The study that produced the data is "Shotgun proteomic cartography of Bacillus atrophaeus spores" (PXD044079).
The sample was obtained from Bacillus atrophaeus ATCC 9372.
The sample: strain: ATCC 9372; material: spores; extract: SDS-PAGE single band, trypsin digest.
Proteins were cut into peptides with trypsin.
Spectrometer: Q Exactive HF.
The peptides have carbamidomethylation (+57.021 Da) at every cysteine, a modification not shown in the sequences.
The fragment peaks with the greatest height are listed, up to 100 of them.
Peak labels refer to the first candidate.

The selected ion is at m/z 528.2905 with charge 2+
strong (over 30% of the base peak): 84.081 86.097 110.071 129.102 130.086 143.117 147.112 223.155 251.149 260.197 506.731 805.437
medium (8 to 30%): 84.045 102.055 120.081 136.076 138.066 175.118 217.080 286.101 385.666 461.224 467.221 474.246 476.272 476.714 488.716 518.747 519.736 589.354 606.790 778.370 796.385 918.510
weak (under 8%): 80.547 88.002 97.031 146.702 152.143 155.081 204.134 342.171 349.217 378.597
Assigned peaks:
147.112 → y1
260.197 → y2
476.272 → y4
589.354 → y5
805.437 → y7
918.510 → y8
251.149 → b2
467.221 → b4
796.385 → b7
129.102 → y1-H2O
130.086 → y1-NH3
778.370 → b7-H2O
223.155 → a2
217.080 → int. TD
84.045 → E-H2O immonium
84.081 → K-NH3 immonium
86.097 → L/I immonium
102.055 → E immonium
110.071 → H immonium
Candidate peptides:
  HITDISELK, probability 0.99
Modified residues: none | Chemical formula: C46H78N12O16 | Monoisotopic mass: 1054.5659 Da | Mass error: +0.5 ppm | Matched intensity: 69% | Bond coverage: 6 of 8 | Protein: Pantothenate synthetase (panC, A0ABM5LXR5) | Residues: 3-11 | Taxon: Bacillus atrophaeus | Neutral mass: 1054.566 Da